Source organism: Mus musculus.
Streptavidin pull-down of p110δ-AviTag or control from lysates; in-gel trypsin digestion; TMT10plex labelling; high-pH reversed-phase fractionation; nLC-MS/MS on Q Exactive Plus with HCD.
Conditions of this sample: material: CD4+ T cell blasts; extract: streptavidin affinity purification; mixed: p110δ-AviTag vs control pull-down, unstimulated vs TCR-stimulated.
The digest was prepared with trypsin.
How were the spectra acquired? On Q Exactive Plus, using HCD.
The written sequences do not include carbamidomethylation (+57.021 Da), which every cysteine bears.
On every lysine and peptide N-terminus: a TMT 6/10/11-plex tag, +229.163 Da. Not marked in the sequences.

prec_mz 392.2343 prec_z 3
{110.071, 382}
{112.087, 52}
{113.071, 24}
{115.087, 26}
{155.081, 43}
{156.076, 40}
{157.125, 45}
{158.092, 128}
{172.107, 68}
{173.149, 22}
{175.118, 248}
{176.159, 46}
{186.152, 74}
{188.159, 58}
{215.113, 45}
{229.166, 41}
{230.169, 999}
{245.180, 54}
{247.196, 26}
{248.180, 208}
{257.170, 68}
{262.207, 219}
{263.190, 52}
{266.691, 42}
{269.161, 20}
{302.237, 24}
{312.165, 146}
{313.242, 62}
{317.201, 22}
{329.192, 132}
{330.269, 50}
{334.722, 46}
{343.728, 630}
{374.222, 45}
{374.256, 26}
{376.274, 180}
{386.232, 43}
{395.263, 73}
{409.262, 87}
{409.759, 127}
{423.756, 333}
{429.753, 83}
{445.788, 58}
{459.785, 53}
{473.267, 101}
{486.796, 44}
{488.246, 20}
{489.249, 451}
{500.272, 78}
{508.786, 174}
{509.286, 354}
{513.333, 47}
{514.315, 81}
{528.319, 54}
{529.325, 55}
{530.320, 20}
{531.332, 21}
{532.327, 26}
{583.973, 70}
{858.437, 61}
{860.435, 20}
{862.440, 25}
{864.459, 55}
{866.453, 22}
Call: SGDKPGR (prob. 95%)
Calculated monoisotopic mass: 1173.6872 Da
Error: -5.2 ppm
Share of listed intensity explained: 48%
Bond coverage: 5 of 6
Protein: CREB-regulated transcription coactivator 3 (Crtc3, Q91X84)
Residues: 110-116
Taxon: Mus musculus
Observed mass: 1173.681 Da
Residues whose order the peaks leave open: P5-G6
What each peak is: y1 175.12, y3 329.19, y4²⁺ 343.73, y6²⁺ 429.75, b1 317.20, b2 374.22, b3 489.25, b4²⁺ 423.76, y1-NH3 158.09, y2-NH3 215.11, y3-NH3 312.17, prec-H2O³⁺ 386.23, imm R-NH3 112.09, intact tag 230.17